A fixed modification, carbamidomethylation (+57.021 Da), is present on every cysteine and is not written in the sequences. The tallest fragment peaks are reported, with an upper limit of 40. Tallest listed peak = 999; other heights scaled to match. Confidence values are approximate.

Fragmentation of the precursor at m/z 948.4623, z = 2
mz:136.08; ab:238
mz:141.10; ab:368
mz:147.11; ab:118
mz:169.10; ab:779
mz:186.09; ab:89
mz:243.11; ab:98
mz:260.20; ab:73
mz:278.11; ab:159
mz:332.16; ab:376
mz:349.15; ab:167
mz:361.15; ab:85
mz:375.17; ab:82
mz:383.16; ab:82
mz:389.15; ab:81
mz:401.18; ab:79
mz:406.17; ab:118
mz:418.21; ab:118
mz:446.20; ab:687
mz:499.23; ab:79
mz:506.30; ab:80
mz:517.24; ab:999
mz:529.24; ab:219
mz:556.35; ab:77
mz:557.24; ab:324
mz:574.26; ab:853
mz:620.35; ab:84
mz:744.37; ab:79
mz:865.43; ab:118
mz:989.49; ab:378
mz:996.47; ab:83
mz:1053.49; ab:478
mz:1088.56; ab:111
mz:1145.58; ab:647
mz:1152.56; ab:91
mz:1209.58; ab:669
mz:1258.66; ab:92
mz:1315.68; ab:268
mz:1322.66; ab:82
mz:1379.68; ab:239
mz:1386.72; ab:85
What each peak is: y1 +K 147.11, y2 +I 260.20, y4 +M[Oxidation]V 506.30, y5 +N 620.35, y7 +NM 865.43, y8 +M 996.47, y9 +G 1053.49, y10 +V 1152.56, y11 +G 1209.58, y12 +I 1322.66, y13 +G 1379.68, b2 +[Delta:H(2)C(2)]-AA 169.10, b3 +Y 332.16, b4 +N 446.20, b5 +A 517.24, b6 +G 574.26, b8 +IG 744.37, y5-CH4SO 556.35, y9-CH4SO 989.49, y10-CH4SO 1088.56, y11-CH4SO 1145.58, y12-CH4SO 1258.66, y13-CH4SO 1315.68, y14-CH4SO 1386.72, b5-H2O 499.23, b6-NH3 557.24, a2 141.10, a4 418.21, int. NA 186.09, int. NAG 243.11, int. YN 278.11, int. AYN 349.15, int. NM[Oxidation]V 361.15, int. YNAG 406.17, imm. Y 136.08
Top candidate: [Delta:H(2)C(2)]-AAYNAGIGVGMNMNM[Oxidation]VIK
Match probability: 90%
Error: -0.2 ppm; Bond coverage: 14 of 17; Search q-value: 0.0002

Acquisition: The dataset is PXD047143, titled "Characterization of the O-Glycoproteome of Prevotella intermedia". The sample is from Prevotella intermedia ATCC 25611 = DSM 20706. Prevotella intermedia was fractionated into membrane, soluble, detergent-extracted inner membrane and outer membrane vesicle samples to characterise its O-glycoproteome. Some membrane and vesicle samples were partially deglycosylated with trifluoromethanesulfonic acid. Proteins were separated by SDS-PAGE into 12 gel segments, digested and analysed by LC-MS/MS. The sample: strain: ATCC 25611. Proteolytic enzyme: trypsin. The measurements were made on Orbitrap Fusion Lumos.